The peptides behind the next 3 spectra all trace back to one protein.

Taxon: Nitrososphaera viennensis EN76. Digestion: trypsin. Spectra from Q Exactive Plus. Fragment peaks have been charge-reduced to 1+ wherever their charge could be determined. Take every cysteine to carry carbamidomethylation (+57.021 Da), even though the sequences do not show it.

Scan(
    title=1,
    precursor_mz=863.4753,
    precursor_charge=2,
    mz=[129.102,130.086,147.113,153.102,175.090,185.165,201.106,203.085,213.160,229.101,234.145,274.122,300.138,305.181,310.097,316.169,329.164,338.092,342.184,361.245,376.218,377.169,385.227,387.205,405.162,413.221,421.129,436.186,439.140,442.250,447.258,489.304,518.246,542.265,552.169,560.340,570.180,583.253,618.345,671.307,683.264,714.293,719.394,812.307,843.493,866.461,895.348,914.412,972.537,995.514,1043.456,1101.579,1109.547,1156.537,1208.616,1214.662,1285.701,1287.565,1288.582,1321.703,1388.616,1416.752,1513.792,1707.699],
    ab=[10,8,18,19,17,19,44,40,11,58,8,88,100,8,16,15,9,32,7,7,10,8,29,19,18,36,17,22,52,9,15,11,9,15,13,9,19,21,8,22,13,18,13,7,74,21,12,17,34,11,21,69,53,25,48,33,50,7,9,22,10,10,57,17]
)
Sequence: LVPMAIEEPSVIAAASK
How sure: 99%
Assignments:
ion	m/z
y1	147.113
y2	234.145
y3	305.181
y4	376.218
y5	447.258
y6	560.340
y9	843.493
y10	972.537
y11	1101.579
y12	1214.662
y13	1285.701
y14	1416.752
y15	1513.792
b2	213.160
y1-H2O	129.102
y1-NH3	130.086
a2	185.165
internal-PMA	300.138
internal-MAI	316.169
internal-PMAI	413.221
internal-PMAIE	542.265
internal-PMAIEE	671.307

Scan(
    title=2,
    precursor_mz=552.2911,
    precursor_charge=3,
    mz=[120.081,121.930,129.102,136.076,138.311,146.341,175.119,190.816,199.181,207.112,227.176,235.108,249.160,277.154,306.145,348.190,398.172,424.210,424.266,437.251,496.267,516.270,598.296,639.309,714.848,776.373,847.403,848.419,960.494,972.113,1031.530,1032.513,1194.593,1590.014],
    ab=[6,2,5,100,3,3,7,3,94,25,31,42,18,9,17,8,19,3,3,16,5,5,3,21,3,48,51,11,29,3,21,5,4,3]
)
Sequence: ILYAYALAHSDVYR
How sure: 99%
Assignments:
ion	m/z
y1	175.119
y3	437.251
y5	639.309
y6	776.373
y7	847.403
y7++	424.210
y8	960.494
y9	1031.530
y9++	516.270
y10	1194.593
y12++	714.848
b2	227.176
a2	199.181
internal-YA-CO	207.112
internal-YA	235.108
internal-LY-CO	249.160
internal-LY	277.154
internal-AYA	306.145
internal-LYA	348.190
internal-YAY	398.172
immonium Y	136.076

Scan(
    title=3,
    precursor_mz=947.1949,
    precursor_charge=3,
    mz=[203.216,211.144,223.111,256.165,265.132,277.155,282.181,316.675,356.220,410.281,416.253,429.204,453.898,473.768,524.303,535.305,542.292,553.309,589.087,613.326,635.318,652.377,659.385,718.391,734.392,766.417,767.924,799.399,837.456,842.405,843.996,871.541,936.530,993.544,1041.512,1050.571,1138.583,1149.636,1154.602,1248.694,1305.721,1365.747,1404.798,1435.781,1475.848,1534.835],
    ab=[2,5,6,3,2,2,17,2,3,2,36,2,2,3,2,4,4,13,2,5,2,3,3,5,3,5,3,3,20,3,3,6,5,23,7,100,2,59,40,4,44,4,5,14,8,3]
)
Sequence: AKGGDLAGEIELPLAVGVVGGVANVHPTAK
How sure: 99%
Assignments:
ion	m/z
y4	416.253
y5	553.309
y5++	277.155
y6	652.377
y7	766.417
y8	837.456
y9	936.530
y10	993.544
y11	1050.571
y12	1149.636
y13	1248.694
y14	1305.721
y15	1404.798
y16	1475.848
b5	429.204
b6	542.292
b7	613.326
b9	799.399
b11	1041.512
b12	1154.602
b15	1435.781
b15++	718.391
b16	1534.835
b16++	767.924
y5-H2O	535.305
internal-LP	211.144
internal-VGV	256.165
internal-PLA	282.181
internal-IEL	356.220

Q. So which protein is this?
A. 3-hydroxy-3-methylglutaryl coenzyme A reductase (mvaA, A0A060HJ69).

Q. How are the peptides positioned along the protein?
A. LVPMAIEEPSVIAAASK (72-88), ILYAYALAHSDVYR (238-251), AKGGDLAGEIELPLAVGVVGGVANVHPTAK (300-329).

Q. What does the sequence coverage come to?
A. The coverage comes to 61 of 418 residues, or 15%.